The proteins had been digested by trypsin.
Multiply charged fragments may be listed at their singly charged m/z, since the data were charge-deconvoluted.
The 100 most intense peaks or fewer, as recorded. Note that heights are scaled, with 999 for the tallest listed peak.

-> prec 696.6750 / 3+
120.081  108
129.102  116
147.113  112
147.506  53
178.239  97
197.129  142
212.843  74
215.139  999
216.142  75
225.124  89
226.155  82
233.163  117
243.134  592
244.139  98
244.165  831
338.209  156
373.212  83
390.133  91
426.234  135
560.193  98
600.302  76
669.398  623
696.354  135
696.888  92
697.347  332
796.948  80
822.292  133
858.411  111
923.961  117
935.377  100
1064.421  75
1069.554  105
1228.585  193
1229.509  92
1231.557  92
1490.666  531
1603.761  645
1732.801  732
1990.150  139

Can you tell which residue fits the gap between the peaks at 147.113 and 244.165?
For a gap of 97.052, the match is proline (P), with residue mass 97.053.

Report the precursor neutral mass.
The value is 2087.003 Da, the product of (m/z − 1.00728) and 3.

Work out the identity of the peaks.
{"147.113": "y(1) +K", "244.165": "y(2) +P", "373.212": "y(3) +E", "669.398": "y(6) +PAK", "1228.585": "y(10)", "1490.666": "y(12) +FD", "1603.761": "y(13) +I", "1732.801": "y(14) +E", "243.134": "b(2) +EL", "858.411": "b(14)++", "129.102": "y(1)-H2O", "226.155": "y(2)-H2O", "225.124": "b(2)-H2O", "338.209": "b(3)-H2O", "215.139": "a(2)", "426.234": "int(PAKE)", "560.193": "int(FDC[+57.0215]H)", "120.081": "imm F", "216.142": "a(2) M+1", "244.139": "b(2) M+1"}

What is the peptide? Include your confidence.
ELIEIFDC[+57.0215]HFDPAKEPK (very high, 99%)

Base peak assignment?
Identity of m/z 215.139: a(2) - the first 2 residues (EL), charge 1+, minus CO.